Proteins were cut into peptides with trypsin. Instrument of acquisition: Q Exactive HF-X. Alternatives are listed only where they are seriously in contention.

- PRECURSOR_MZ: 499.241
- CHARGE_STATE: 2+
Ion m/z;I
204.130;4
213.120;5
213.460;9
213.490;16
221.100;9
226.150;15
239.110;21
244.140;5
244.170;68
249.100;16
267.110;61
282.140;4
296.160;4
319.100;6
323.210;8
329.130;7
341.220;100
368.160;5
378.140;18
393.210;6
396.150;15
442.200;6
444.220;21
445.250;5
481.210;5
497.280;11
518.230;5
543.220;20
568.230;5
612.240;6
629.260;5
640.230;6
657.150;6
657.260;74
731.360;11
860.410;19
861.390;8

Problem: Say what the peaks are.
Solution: 244.170: y2+ +PK; 341.220: y3+ +P; 731.360: y6+ +EFN; 860.410: y7+ +E; 267.110: b2+ +HE; 396.150: b3+ +E; 543.220: b4+ +F; 657.260: b5+ +N; 329.130: b5++; 249.100: b2-H2O+; 378.140: b3-H2O+; 640.230: b5-NH3+; 239.110: a2+; 368.160: a3+

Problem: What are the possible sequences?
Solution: HEEFNPPK (prob. 99%)

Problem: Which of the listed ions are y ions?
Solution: y2, y3, y6 and y7.

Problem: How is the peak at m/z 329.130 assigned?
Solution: The m/z 329.130 peak is b5++, meaning the first 5 residues (HEEFN), charge 2+.

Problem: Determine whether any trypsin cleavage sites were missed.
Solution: No missed sites.

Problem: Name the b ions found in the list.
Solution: b2, b3, b4 and b5.